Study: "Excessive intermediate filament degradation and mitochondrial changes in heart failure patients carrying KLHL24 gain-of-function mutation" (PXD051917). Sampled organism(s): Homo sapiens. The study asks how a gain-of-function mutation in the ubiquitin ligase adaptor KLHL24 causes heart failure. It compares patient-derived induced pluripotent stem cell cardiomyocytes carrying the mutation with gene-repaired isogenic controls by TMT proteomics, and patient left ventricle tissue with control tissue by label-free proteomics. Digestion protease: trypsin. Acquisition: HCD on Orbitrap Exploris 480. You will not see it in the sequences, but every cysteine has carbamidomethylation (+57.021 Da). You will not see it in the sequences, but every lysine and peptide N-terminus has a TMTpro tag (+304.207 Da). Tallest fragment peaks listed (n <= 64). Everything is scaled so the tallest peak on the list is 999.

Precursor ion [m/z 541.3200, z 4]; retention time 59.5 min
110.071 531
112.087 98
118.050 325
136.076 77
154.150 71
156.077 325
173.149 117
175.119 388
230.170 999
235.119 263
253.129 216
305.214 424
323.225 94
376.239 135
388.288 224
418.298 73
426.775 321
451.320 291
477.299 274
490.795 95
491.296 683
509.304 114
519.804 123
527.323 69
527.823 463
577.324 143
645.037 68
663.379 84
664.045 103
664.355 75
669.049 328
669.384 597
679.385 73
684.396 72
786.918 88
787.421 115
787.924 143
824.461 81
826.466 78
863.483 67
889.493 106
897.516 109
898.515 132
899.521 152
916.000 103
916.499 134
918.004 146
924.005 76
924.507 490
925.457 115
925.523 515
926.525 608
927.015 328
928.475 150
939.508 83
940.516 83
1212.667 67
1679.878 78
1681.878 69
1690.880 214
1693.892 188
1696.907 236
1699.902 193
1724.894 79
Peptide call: SKEELSEGSRK 90%
Theoretical neutral mass: 2161.2524 Da
Explained intensity: 10%
Cleavages seen: 3 of 10
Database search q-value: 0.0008
Protein: Trimeric intracellular cation channel type A (TMEM38A, Q9H6F2)
Organism: Homo sapiens
Order not shown by the fragments: S1-E3, E4-E7, G8-R10
Interpreted peaks: imm(R-NH3) = 112.087 | cleaved tag = 305.214 | y4++ = 376.239 | y1+ = 451.320 | b3++ = 477.299 | y5-NH3+ = 863.483